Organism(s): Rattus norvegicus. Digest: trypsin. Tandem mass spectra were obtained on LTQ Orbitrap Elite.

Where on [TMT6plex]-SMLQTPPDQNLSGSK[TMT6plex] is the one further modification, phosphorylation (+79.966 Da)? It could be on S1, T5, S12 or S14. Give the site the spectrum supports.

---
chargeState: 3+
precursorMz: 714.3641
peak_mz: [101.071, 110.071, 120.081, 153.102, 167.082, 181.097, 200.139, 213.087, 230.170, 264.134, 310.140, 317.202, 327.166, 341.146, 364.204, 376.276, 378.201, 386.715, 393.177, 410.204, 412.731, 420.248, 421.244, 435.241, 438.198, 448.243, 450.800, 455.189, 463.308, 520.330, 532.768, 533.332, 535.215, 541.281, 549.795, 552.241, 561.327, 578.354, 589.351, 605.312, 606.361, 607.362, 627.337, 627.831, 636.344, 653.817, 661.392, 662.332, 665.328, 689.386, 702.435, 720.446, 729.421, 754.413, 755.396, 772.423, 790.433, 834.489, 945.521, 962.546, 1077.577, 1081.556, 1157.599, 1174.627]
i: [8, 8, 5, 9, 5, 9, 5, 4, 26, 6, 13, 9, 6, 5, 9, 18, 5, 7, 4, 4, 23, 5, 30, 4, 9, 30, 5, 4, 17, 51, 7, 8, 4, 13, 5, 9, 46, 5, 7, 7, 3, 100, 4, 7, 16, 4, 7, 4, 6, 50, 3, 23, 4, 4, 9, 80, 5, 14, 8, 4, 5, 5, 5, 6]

Compatible with b2 at 448.243, b3 at 561.327 and b4 at 689.386: T5. Not compatible: S1. T5 accounts for y4 at 607.362, y10 2+ at 636.344 and y5 at 720.446, which S12 cannot do. What is seen for y3 at 520.330, y4 at 607.362 and y5 at 720.446 fits T5 and does not fit S14. The modified site is T5, giving [TMT6plex]-SMLQT[Phospho]PPDQNLSGSK[TMT6plex].

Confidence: 99%
Fragment ions: [(607.362, "y4"), (772.423, "b5-H3PO4"), (520.330, "y3"), (689.386, "b4"), (561.327, "b3"), (448.243, "b2"), (230.170, "cleaved tag"), (720.446, "y5"), (376.276, "y1"), (463.308, "y2"), (636.344, "y10 2+"), (834.489, "y6"), (310.140, "internal-PPD"), (552.241, "internal-PPDQN"), (438.198, "internal-PPDQ"), (317.202, "b1"), (101.071, "imm Q"), (533.332, "a3"), (945.521, "y7-NH3"), (627.831, "y10-NH3 2+"), (661.392, "a4"), (589.351, "y4-H2O"), (665.328, "internal-PPDQNL"), (1174.627, "y9"), (420.248, "a2"), (1081.556, "b8-H3PO4"), (1157.599, "y9-NH3"), (341.146, "internal-PDQ"), (1077.577, "y8"), (455.189, "internal-PDQN"), (627.337, "y10-H2O 2+"), (962.546, "y7"), (213.087, "internal-PD"), (702.435, "y5-H2O")]